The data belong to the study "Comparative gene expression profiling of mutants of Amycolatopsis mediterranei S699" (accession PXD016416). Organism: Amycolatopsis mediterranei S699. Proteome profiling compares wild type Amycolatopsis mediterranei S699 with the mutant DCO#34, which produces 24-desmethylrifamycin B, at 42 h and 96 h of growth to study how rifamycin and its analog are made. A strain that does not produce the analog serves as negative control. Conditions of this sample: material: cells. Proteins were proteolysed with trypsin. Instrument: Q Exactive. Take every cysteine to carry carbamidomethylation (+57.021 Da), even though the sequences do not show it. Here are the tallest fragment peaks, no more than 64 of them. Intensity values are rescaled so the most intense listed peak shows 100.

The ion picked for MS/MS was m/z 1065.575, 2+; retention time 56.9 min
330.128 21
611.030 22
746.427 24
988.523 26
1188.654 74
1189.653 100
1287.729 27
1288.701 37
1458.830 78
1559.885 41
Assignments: 746.427 [y7], 988.523 [y9], 1188.654 [y11], 1287.729 [y12], 330.128 [b3], 1189.653 [y11 13C]
Likeliest peptide: AEEELTGLVSLLESQGVTVR (0.90)
Modified residues: none | Formula: C91H156N24O34 | Bond coverage: 5 of 19 | Protein match: Glycine amidinotransferase (RAM_32010, A0A9R0P264) | Position in protein: 63-82 | Organism: Amycolatopsis mediterranei | Order taken from the database: A1-E3, E4-L8, S10-L11, L12-E13, S14-R20